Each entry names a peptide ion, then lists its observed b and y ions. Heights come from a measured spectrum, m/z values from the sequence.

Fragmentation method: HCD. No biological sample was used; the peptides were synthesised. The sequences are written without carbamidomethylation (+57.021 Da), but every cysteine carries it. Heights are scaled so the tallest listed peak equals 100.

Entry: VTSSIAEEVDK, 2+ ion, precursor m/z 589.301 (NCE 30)
(147.113,18) y1
(201.123,61) b2
(262.140,8) y2
(288.155,4) b3
(361.208,9) y3
(402.211,6) y7^2+
(490.251,13) y4
(619.293,15) y5
(690.330,64) y6
(803.415,25) y7
(890.447,27) y8
(977.479,100) y9
(1078.526,28) y10

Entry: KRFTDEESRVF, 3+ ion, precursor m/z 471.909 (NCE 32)
(166.086,20) y1
(216.640,2) b3^2+
(265.155,4) y2
(267.163,3) b4^2+
(285.203,3) b2
(324.677,19) b5^2+
(389.198,7) b6^2+
(421.256,10) y3
(432.272,2) b3
(453.719,3) b7^2+
(508.288,100) y4
(533.319,11) b4
(575.286,14) b9^2+
(624.820,2) b10^2+
(637.330,72) y5
(643.312,17) y10^2+
(648.346,21) b5
(766.373,36) y6
(777.389,9) b6
(881.400,11) y7
(906.432,2) b7
(982.448,1) y8
(993.464,1) b8

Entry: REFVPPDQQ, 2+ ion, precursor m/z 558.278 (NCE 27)
(147.076,22) y1
(275.135,3) y2
(286.151,1) b2
(315.174,3) b5^2+
(363.700,1) b6^2+
(390.162,1) y3
(433.219,3) b3
(485.243,1) b8^2+
(487.215,4) y4
(532.288,100) b4
(584.267,73) y5
(629.341,6) b5
(683.336,1) y6
(726.393,1) b6
(841.420,19) b7
(969.479,19) b8